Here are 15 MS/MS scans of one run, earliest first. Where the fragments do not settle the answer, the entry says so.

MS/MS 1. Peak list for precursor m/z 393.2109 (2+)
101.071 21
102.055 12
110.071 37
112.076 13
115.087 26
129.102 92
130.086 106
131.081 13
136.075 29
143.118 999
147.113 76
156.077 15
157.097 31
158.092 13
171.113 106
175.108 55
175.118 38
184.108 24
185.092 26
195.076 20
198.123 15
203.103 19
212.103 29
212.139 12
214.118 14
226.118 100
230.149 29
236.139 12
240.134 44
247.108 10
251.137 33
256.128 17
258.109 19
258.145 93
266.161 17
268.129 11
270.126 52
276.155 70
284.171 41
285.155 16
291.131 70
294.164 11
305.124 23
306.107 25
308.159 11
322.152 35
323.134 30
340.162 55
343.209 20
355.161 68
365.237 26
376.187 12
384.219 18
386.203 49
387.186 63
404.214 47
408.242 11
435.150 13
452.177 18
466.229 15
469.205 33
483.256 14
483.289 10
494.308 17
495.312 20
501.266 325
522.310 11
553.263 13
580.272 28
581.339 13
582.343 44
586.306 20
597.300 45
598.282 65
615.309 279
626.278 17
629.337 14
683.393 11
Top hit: GINPQEK (near certain)
Assigned peaks:
ion	m/z
a2	143.118
y4	501.266
y5	615.309
y1-NH3	130.086
b2	171.113
internal-PQ	226.118
y2-H2O	258.145
y1-H2O	129.102
y1	147.113
y2	276.155
internal-PQE	355.161
y5-NH3	598.282
y3-NH3	387.186
internal-NPQ	340.162
y3-H2O	386.203
y3	404.214
y5-H2O	597.300
internal-NPQE	469.205
y4++	251.137
internal-NP	212.103
internal-NP-CO	184.108
imm. Q	101.071
internal-QE	258.109
b3	285.155
internal-PQ-CO	198.123
y4-H2O	483.256
imm. E	102.055
b3-NH3	268.129
y5++	308.159

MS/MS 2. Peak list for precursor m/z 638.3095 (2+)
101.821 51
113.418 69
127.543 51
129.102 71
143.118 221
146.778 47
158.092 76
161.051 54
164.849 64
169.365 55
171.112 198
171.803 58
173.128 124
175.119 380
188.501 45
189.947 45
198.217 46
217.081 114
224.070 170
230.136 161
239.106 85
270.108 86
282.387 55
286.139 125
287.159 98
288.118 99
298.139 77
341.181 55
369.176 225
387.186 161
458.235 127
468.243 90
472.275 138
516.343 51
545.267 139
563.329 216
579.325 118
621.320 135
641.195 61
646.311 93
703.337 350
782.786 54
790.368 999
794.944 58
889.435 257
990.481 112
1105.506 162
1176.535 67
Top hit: VADTVSGTSPADR (near certain)
Assigned peaks:
ion	m/z
y8	790.368
y1	175.119
y7	703.337
y9	889.435
b4-H2O	369.176
a2	143.118
b2	171.112
y11	1105.506
b4	387.186
y5	545.267
y4	458.235
b3	286.139
internal-DT	217.081
y10	990.481
internal-ADT	288.118
y6	646.311
b5-H2O	468.243
internal-ADT-H2O	270.108
y1-NH3	158.092

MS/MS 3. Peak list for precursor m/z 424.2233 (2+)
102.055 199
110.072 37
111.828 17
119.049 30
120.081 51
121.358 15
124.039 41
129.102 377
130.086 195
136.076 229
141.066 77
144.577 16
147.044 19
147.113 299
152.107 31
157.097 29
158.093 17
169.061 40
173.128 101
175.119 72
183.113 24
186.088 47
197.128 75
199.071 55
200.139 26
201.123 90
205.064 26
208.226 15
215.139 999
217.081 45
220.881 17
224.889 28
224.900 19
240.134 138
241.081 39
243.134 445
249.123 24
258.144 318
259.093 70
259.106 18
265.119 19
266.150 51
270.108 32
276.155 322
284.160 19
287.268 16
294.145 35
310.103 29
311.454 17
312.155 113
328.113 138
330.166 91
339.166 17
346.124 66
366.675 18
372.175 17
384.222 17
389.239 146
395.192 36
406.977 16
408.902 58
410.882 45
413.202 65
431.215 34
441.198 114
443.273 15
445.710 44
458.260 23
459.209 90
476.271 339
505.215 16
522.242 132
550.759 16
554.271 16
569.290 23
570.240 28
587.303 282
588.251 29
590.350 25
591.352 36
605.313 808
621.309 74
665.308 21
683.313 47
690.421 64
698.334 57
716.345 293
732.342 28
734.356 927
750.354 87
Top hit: LEESLEK (near certain)
Assigned peaks:
ion	m/z
a2	215.139
y6	734.356
y5	605.313
b2	243.134
y1-H2O	129.102
y4	476.271
y2	276.155
y2-H2O	258.144
y1	147.113
y6-H2O	716.345
y5-H2O	587.303
imm. E	102.055
y1-NH3	130.086
y3	389.239
internal-EES-H2O	328.113
b4-H2O	441.198
internal-ESL-H2O	312.155
internal-SL-CO	173.128
internal-ESL	330.166
b4	459.209
internal-SL	201.123
internal-EE	259.093
internal-EES	346.124
internal-ES-H2O	199.071
internal-ES	217.081
internal-EE-H2O	241.081
a4	431.215
internal-SL-H2O	183.113
y4-H2O	458.260
b3	372.175

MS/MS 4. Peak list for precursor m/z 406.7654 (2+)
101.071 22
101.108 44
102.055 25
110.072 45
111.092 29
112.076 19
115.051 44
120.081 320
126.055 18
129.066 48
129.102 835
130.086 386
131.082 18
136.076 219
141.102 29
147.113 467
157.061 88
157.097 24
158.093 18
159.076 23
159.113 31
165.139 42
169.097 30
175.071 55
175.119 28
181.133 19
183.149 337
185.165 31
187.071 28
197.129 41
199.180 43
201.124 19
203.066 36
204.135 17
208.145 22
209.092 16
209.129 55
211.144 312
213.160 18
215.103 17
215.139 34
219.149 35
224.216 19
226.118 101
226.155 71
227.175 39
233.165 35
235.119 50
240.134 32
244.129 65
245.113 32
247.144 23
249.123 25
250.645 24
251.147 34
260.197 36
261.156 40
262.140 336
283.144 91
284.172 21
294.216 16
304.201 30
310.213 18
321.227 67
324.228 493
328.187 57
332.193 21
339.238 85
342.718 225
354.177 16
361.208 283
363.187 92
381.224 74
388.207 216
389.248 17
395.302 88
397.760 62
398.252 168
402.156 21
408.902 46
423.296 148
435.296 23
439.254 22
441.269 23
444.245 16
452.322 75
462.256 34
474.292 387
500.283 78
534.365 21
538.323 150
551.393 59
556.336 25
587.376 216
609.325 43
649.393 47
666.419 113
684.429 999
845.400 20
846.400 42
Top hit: KPILVDK (near certain)
Assigned peaks:
ion	m/z
y6	684.429
y1-H2O	129.102
internal-PIL	324.228
y1	147.113
y4	474.292
y1-NH3	130.086
internal-PI-CO	183.149
y2	262.140
internal-PI	211.144
y3	361.208
y6++	342.718
y5	587.376
parent-NH3++	398.252
internal-PILVD	538.323
internal-PILV	423.296
b6	666.419
b3	339.238
b4	452.322
b2	226.155
b3-H2O	321.227
y2-H2O	244.129
parent-H2O++	397.760
b5	551.393
internal-LVD	328.187
b2-NH3	209.129
b6-NH3	649.393
a1	101.108
internal-IL-CO	199.180
internal-IL	227.175
y2-NH3	245.113
internal-LV-CO	185.165
b4-NH3	435.296
internal-ILVD	441.269
b2-H2O	208.145
b5-NH3	534.365
internal-LV	213.160
internal-VD	215.103

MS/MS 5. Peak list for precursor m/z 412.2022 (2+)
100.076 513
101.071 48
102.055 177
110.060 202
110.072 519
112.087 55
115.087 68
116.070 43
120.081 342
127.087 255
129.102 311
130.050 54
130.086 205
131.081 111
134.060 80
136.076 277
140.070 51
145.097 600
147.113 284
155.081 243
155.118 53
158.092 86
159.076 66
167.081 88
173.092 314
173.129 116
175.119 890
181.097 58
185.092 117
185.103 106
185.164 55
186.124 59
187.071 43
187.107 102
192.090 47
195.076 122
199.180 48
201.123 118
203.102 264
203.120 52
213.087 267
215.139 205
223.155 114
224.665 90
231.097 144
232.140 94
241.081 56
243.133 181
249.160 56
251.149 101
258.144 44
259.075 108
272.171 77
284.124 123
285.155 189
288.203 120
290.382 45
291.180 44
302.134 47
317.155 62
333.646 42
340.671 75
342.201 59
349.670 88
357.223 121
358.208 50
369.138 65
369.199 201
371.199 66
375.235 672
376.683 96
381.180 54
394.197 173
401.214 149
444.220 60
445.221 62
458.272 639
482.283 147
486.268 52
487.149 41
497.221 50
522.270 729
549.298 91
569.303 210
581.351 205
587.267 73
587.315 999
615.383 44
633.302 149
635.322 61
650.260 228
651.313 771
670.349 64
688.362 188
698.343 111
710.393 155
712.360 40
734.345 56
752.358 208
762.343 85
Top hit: ATEM[Oxidation]SIR (near certain)
Assigned peaks:
ion	m/z
y5-CH4SO	587.315
y1	175.119
y5	651.313
y4	522.270
y3	375.235
y4-CH4SO	458.272
a2	145.097
b2	173.092
b2-H2O	155.081
y6	752.358
y6-CH4SO	688.362
imm. E	102.055
y5-H2O	633.302
b3-H2O	284.124
y3-H2O	357.223
y2	288.203
y6++	376.683
y1-NH3	158.092
y5-H2O++	317.155
y6-H2O	734.345
imm. R-NH3	112.087
y3-NH3	358.208
b3	302.134

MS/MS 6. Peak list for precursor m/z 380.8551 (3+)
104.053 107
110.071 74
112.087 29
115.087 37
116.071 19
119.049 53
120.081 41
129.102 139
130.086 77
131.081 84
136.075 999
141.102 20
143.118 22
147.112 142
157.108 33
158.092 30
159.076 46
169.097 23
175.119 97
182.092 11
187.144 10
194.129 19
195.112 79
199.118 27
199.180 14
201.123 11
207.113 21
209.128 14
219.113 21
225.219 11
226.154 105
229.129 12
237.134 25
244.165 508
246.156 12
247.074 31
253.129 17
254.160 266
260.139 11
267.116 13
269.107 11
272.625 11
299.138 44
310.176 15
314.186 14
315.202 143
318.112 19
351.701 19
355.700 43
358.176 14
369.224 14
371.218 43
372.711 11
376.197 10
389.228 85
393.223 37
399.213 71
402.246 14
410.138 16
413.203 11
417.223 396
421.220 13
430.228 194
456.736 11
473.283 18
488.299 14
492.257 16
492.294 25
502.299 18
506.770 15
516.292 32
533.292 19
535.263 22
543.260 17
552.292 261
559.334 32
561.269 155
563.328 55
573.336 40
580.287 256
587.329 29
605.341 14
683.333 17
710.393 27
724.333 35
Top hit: RPYYMDAPK (near certain)
Assigned peaks:
ion	m/z
imm. Y	136.075
y2	244.165
b3	417.223
b2	254.160
a4	552.292
b4	580.287
y4	430.228
y5	561.269
y3	315.202
y1	147.112
y1-H2O	129.102
imm. M	104.053
y2-H2O	226.154
a3	389.228
y1-NH3	130.086
b3-H2O	399.213
y6	724.333
internal-MD	247.074
imm. R-NH3	112.087
b2-NH3	237.134
internal-AP	169.097
internal-AP-CO	141.102
internal-MDA	318.112
y5-H2O	543.260
internal-YMD	410.138
y4-NH3	413.203
y5-NH3++	272.625

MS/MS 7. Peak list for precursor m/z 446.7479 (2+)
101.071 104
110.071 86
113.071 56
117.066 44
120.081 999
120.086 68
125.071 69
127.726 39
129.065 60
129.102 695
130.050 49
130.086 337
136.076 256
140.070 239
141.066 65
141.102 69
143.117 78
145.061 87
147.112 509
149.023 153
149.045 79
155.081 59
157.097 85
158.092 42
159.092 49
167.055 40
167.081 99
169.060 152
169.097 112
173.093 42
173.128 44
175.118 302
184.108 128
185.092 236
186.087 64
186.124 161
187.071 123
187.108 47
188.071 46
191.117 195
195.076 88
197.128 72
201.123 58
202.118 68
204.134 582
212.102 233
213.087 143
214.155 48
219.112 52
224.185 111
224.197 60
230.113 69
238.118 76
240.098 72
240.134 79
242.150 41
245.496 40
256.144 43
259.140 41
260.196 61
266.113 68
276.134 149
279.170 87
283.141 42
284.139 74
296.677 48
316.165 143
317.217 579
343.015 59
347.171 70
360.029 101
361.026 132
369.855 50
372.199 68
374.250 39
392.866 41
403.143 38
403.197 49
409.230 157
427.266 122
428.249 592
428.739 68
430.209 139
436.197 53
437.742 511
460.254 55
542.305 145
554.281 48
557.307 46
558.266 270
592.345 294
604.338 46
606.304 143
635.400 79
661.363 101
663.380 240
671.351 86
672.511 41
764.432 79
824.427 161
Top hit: QTAFQLGK (near certain)
Assigned peaks:
ion	m/z
imm. F	120.081
y1-H2O	129.102
y4-NH3	428.249
y2	204.134
y3	317.217
parent-H2O++	437.742
y1	147.112
y1-NH3	130.086
y5	592.345
b5-H2O	558.266
y6	663.380
b2-H2O	212.102
internal-AF-CO	191.117
y2-H2O	186.124
internal-FQ	276.134
b2-NH3	213.087
b4-H2O	430.209
y4-H2O	427.266
a1	101.071
b6-H2O	671.351
y7	764.432
internal-AFQ	347.171
b2	230.113
a2	202.118
internal-TA-H2O	155.081
internal-AFQL	460.254
internal-AF	219.112
internal-QL-CO	214.155
y5++	296.677
y2-NH3	187.108
b3-H2O	283.141
internal-TA	173.093
internal-QL	242.150

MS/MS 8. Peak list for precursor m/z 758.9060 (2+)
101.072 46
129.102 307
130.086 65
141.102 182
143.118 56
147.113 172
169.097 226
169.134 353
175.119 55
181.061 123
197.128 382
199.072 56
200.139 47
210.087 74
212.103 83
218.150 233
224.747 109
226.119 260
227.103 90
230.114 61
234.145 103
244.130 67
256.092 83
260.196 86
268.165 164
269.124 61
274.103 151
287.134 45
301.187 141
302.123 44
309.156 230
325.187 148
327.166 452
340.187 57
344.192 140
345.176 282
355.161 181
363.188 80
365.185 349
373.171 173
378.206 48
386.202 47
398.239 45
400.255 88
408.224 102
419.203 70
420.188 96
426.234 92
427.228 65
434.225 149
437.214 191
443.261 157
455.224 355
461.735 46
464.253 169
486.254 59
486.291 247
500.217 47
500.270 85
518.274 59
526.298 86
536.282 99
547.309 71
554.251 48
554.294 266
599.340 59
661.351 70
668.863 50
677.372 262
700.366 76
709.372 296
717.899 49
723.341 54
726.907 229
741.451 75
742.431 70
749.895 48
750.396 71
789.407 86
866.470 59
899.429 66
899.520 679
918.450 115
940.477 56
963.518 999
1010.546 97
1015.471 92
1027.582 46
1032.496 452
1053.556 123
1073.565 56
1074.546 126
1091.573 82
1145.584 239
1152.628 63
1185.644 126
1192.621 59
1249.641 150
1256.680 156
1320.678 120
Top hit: VPAGTQPSTTLVM[Oxidation]AK (near certain)
Assigned peaks:
ion	m/z
y9	963.518
y9-CH4SO	899.520
internal-TQP	327.166
b2	197.128
internal-PAGTQ	455.224
a2	169.134
y3	365.185
y1-H2O	129.102
y14++	709.372
b6	554.294
y14-CH4SO++	677.372
internal-PAG	226.119
y2	218.150
internal-TQP-H2O	309.156
parent-CH4SO++	726.907
y1	147.113
y4	464.253
b3	268.165
y13-CH4SO	1256.680
y12	1249.641
b4	325.187
y3-CH4SO	301.187
y10-NH3	1074.546
y12-CH4SO	1185.644
b11	1053.556
y13	1320.678
b5-H2O	408.224
b6-H2O	536.282
b5	426.234
y4-CH4SO	400.255
a6	526.298
internal-PSTTL	500.270
internal-AGT-H2O	212.103
y10	1091.573
y14-H2O++	700.366
parent-NH3++	750.396
y1-NH3	130.086
b12	1152.628
internal-AGT	230.114
internal-GTQ-H2O	269.124
internal-PSTTLV	599.340
y8	866.470
y11	1192.621
b10	940.477
y10-H2O	1073.565
parent-H2O++	749.895
y2-H2O	200.139
imm. Q	101.072
y10-CH4SO	1027.582
internal-GTQ	287.134
a5	398.239
Probably co-isolated: ESGVINEQNLAESK (2+), giving y2 234.145, b3 274.103, y3 363.188, b4 373.171, y4 434.225, b5 486.254, y5 547.309, y6 661.351, y7 789.407, y8 918.450, y9 1032.496, y10 1145.584

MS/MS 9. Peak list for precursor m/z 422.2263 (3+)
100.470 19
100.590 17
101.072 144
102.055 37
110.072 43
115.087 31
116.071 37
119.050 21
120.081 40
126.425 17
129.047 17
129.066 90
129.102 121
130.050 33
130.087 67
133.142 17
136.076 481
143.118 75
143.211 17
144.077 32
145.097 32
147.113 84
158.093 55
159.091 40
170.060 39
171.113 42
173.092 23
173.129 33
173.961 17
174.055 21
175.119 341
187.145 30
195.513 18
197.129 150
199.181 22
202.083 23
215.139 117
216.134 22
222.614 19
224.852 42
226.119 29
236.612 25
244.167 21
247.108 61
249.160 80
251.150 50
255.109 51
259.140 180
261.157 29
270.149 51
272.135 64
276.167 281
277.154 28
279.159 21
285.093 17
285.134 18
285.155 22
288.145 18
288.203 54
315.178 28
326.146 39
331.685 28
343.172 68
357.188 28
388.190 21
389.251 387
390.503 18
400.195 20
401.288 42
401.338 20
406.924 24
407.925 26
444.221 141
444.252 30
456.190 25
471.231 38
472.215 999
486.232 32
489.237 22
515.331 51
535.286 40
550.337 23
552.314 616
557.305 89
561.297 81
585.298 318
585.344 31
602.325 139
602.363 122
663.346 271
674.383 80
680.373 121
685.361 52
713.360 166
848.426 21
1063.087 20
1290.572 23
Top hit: DRAEIQYITR (near certain)
Assigned peaks:
ion	m/z
b4	472.215
y4	552.314
imm. Y	136.076
y3	389.251
y1	175.119
b5	585.298
y2	276.167
y5-NH3	663.346
y2-NH3	259.140
b6	713.360
internal-IT-H2O	197.129
imm. Q	101.072
a4	444.221
y5	680.373
internal-IT	215.139
a5	557.305
internal-YI-CO	249.160
b3	343.172
b2	272.135
y1-NH3	158.093
a6	685.361
b2-NH3	255.109
y4-NH3	535.286
b3-NH3	326.146
imm. E	102.055
internal-IT-CO	187.145
y5-H2O++	331.685
internal-YI	277.154
a3	315.178
internal-RAE	357.188
b4++	236.612

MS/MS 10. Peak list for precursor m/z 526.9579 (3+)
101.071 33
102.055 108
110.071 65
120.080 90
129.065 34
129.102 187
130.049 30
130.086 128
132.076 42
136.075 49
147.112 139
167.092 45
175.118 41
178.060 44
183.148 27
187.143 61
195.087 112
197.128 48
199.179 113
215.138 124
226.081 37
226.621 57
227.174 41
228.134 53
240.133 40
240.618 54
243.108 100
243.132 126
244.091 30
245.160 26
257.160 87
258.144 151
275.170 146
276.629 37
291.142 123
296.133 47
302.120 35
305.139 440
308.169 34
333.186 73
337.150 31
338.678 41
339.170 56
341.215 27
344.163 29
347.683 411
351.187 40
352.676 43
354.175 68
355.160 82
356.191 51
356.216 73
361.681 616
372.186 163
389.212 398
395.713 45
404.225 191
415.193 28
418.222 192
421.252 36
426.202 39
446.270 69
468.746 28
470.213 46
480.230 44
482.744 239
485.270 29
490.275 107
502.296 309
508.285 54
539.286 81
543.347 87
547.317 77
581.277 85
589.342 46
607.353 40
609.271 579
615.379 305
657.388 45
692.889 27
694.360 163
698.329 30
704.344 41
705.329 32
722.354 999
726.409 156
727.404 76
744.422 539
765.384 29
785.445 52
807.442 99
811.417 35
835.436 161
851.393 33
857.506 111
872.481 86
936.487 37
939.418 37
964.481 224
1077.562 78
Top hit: GHREELIELINQK (near certain)
Assigned peaks:
ion	m/z
b6	722.354
b6++	361.681
b5	609.271
y6	744.422
b5++	305.139
y3	389.212
y4	502.296
y5	615.379
b8++	482.744
b8	964.481
b7++	418.222
y1-H2O	129.102
y3-NH3	372.186
a6	694.360
b7	835.436
y6-H2O	726.409
y2-NH3	258.144
y2	275.170
y1	147.112
y1-NH3	130.086
internal-EL	243.132
internal-EL-CO	215.138
internal-LI-CO	199.179
b2	195.087
y7	857.506
imm. E	102.055
internal-NQ	243.108
a7	807.442
y2-H2O	257.160
a5	581.277
b9++	539.286
b9	1077.562
internal-ELI	356.216
imm. H	110.071
b4++	240.618
internal-IN	228.134
internal-INQ	356.191
b5-H2O++	296.133
a2	167.092
b4	480.230
b6-H2O++	352.676
internal-LI	227.174
b6-H2O	704.344
b3	351.187
a8	936.487
imm. Q	101.071
b6-NH3	705.329
y4-NH3	485.270
internal-REE	415.193
internal-LIN	341.215
y11++	692.889

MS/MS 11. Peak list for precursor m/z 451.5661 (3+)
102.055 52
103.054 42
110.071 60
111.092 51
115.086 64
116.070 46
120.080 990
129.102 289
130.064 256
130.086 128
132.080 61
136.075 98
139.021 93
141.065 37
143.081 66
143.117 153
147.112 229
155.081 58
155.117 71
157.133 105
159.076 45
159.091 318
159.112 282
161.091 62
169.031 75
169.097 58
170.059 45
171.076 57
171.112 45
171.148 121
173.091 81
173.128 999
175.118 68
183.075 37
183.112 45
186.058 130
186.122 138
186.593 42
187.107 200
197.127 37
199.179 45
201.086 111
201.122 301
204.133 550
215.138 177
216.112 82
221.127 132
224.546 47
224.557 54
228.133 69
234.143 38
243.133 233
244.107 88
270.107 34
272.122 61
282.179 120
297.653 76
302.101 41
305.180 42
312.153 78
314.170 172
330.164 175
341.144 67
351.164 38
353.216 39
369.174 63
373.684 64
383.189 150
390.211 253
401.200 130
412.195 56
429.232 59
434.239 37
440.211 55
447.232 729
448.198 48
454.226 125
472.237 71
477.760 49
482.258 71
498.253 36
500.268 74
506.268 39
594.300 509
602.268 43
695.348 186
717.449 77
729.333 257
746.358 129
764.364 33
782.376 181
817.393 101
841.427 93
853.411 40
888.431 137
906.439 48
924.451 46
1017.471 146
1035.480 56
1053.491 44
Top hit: VSIEAASTFGWGK (near certain)
Assigned peaks:
ion	m/z
internal-SI-CO	173.128
imm. F	120.080
y4	447.232
y2	204.133
y5	594.300
imm. W	159.091
internal-SI	201.122
y1-H2O	129.102
a2	159.112
y3	390.211
internal-IE	243.133
y1	147.112
b2	187.107
y6	695.348
y7	782.376
internal-IE-CO	215.138
internal-SIE	330.164
internal-IEA	314.170
y2-H2O	186.122
internal-SIEA	401.200
y1-NH3	130.086
b3-H2O	282.179
internal-EA	201.086
internal-GW	244.107
internal-GW-CO	216.112
internal-EA-CO	173.091
internal-SIE-H2O	312.153
y5++	297.653
b5	500.268
b5-H2O	482.258
internal-AA	143.081
internal-AA-CO	115.086
internal-EAA	272.122
b4	429.232
b2-H2O	169.097
y10-H2O	1035.480
imm. E	102.055
internal-FGWG	448.198
y9	924.451
internal-AS	159.076
internal-SI-H2O	183.112
y10	1053.491
y8	853.411
internal-AS-H2O	141.065
internal-EA-H2O	183.075
y7-H2O	764.364

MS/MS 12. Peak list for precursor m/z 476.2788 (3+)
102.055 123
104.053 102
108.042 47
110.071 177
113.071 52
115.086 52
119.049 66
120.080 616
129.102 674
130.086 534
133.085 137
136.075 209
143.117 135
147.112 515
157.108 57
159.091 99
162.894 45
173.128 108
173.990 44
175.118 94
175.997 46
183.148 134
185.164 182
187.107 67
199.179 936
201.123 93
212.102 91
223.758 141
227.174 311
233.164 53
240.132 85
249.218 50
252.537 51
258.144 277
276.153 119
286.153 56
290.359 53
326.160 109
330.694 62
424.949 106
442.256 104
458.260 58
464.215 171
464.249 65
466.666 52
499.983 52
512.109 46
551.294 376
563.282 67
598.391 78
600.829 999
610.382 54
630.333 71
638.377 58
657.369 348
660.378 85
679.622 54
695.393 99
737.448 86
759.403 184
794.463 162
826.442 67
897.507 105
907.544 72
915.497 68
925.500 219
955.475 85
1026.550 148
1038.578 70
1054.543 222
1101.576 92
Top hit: LLVWRPVVGMEK (near certain)
Assigned peaks:
ion	m/z
y10++	600.829
a2	199.179
y1-H2O	129.102
y1-NH3	130.086
y1	147.112
y9++	551.294
y11++	657.369
b2	227.174
y2-H2O	258.144
y7	759.403
y4	464.215
imm. E	102.055
y2	276.153
internal-VWR	442.256
imm. M	104.053
imm. W	159.091
y9	1101.576
y8	915.497
y5	563.282
y8++	458.260
internal-VW	286.153

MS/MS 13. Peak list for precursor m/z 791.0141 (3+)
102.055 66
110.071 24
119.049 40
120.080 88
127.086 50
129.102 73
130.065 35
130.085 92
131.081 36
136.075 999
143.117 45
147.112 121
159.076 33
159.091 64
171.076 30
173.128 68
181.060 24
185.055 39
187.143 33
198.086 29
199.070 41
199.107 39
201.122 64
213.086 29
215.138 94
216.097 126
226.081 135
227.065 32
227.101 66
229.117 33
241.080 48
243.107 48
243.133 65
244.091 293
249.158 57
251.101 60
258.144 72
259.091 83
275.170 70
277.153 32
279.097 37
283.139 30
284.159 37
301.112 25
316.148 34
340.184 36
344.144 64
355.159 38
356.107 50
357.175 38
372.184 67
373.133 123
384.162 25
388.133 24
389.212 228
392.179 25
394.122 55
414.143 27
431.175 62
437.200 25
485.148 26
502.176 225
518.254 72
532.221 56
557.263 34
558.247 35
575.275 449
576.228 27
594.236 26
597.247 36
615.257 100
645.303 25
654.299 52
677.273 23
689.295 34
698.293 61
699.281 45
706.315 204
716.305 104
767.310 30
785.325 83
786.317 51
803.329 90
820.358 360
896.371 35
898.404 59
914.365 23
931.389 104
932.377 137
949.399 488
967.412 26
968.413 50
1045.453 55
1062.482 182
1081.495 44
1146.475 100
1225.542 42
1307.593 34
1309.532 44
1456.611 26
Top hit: NEEELTSLDDYIENMGENQK (near certain)
Assigned peaks:
ion	m/z
imm. Y	136.075
y8	949.399
y5	575.275
y7	820.358
b2	244.091
y3	389.212
b4	502.176
y6	706.315
y9	1062.482
y8-NH3	932.377
b2-H2O	226.081
a2	216.097
b3	373.133
y1	147.112
y8-H2O	931.389
b6	716.305
b5	615.257
b10	1146.475
internal-LT	215.138
y1-NH3	130.085
b7	803.329
internal-EE	259.091
y1-H2O	129.102
y2-NH3	258.144
y4	518.254
y2	275.170
internal-SL-CO	173.128
y3-NH3	372.184
imm. E	102.055
internal-EL	243.133
internal-SL	201.122
internal-LDD	344.144
internal-SLDD	431.175
b6-H2O	698.293
internal-DY-CO	251.101
b8-H2O	898.404
internal-YI-CO	249.158
y9-NH3	1045.453
internal-DDY	394.122
b7-NH3	786.317
b3-NH3	356.107
internal-NQ	243.107
internal-EE-H2O	241.080
b6-NH3	699.281
b11	1309.532
y10	1225.542
internal-IEN	357.175
internal-DY	279.097
b5-H2O	597.247
y5-NH3	558.247
internal-SLD	316.148
y5-H2O	557.263
y6-NH3	689.295
internal-LT-CO	187.143
internal-LD	229.117
internal-YI	277.153
b2-NH3	227.065
b4-NH3	485.148
internal-DYI	392.179
internal-GEN	301.112
internal-EEE	388.133

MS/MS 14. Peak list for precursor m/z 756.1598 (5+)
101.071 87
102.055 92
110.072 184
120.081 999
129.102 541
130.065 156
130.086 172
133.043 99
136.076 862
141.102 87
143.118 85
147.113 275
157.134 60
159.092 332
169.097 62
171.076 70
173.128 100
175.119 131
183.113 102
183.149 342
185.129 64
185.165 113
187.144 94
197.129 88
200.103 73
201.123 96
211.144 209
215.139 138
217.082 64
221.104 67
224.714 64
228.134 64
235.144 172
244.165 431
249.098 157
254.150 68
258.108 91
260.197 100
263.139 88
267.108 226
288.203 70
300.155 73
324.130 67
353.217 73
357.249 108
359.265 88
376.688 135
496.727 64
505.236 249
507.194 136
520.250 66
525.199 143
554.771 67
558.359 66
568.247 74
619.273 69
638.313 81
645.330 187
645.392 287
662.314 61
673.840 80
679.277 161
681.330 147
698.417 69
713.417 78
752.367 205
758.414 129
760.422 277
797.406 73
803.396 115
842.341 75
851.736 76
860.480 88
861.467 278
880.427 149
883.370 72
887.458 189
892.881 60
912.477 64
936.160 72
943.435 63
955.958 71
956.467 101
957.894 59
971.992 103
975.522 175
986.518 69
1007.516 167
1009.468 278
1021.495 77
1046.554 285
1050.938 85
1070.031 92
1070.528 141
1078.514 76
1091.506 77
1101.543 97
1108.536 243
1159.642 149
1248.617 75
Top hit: EHGNSPGYYDGRYWTMWKLPLFGC[Carbamidomethyl]TDSAQVLK (near certain)
Assigned peaks:
ion	m/z
imm. F	120.081
imm. Y	136.076
y1-H2O	129.102
y4++	244.165
internal-LP-CO	183.149
imm. W	159.092
y6	645.392
y8	861.467
y7	760.422
y1	147.113
b2	267.108
internal-LP	211.144
imm. H	110.072
y1-NH3	130.086
b7	679.277
b2-H2O	249.098
b5	525.199
b5-H2O	507.194
y2	260.197
imm. C(cam)	133.043
a1	102.055
y3	359.265
imm. Q	101.071
b17++	1050.938
y9	1021.495
y10	1078.514
b8	842.341
internal-AQ	200.103
b15-H2O++	883.370
b3	324.130
y5	558.359
internal-QV	228.134
internal-TD	217.082
b16++	957.894

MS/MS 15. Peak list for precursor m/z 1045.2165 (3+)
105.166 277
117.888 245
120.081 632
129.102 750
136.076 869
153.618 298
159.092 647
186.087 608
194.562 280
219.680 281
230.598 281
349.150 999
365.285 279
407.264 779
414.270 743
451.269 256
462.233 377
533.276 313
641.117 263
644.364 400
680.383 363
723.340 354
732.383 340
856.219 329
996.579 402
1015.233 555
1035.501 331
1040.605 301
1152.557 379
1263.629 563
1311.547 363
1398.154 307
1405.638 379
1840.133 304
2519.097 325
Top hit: ANYLASPPLVVAYALAGTVNIDFETEPIGK (toss-up)
Assigned peaks:
ion	m/z
b3	349.150
imm. Y	136.076
internal-PPLV	407.264
y1-H2O	129.102
y4	414.270
imm. F	120.081
b2	186.087
y6	644.364
b4	462.233
y9	1035.501
b5	533.276

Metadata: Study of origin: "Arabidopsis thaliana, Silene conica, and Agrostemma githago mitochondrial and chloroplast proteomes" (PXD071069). Sample details: organism: Arabidopsis thaliana; strain: Col-0; material: purified chloroplasts from rosette leaves; time: about 9 weeks after sowing; medium: potting mix, short day (10 h light); extract: PreOmics iST lysis, S-trap tryptic digest. Cleaved with trypsin. Data were collected with HCD fragmentation on Q Exactive HF.